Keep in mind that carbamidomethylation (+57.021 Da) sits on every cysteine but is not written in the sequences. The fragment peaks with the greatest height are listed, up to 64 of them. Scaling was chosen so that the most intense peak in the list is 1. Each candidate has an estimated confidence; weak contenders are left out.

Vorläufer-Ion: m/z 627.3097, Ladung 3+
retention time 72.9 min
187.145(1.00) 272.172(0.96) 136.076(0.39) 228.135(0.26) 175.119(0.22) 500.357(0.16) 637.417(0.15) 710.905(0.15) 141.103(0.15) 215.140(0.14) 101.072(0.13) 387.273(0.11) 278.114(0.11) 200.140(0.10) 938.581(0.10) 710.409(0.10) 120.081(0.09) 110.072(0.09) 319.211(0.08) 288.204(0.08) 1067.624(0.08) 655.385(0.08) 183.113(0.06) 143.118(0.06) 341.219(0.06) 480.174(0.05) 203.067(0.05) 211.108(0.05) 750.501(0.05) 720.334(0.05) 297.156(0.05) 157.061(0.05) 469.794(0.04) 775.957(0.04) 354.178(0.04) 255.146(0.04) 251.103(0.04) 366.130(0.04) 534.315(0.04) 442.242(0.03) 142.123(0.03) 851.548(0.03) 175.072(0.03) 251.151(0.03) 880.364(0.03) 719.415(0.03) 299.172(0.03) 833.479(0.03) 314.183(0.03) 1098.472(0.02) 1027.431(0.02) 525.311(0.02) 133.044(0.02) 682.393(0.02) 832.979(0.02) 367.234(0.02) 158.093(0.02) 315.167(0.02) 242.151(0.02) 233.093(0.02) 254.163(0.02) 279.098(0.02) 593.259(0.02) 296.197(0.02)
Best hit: INLAQK[GG]AFCGFEDPR
Est. probability: 0.99
Chemical formula: C82H126N24O25S | Monoisotopic mass: 1878.9047 Da | Error: +1.4 ppm | Intensity explained: 35% | Taxon: Homo sapiens | Precursor neutral mass: 1878.907 Da
Ion assignments:
imm. Q	101.072
imm. F	120.081
imm. C(cam)	133.044
y1-NH3	158.093
y1	175.119
a2	200.140
b2-NH3	211.108
b2	228.135
y2-H2O	254.163
y2-NH3	255.146
y2	272.172
int NLA	299.172
b3	341.219
int AQK[GG]	442.242
y6	720.334
y7	880.364
y8	1027.431
y9	1098.472

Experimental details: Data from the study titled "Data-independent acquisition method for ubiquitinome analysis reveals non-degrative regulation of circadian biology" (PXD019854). Species sampled: Homo sapiens. Experimental condition: strain: U2OS; material: cells; treatment: MG132 (proteasome inhibitor); dose: 10 µM; time: 4 h; medium: DMEM with 10% fetal bovine serum; extract: diGly (K-ε-GG) antibody enrichment; fraction: pool P2. The protease used was trypsin. Which instrument and fragmentation? Q Exactive and HCD.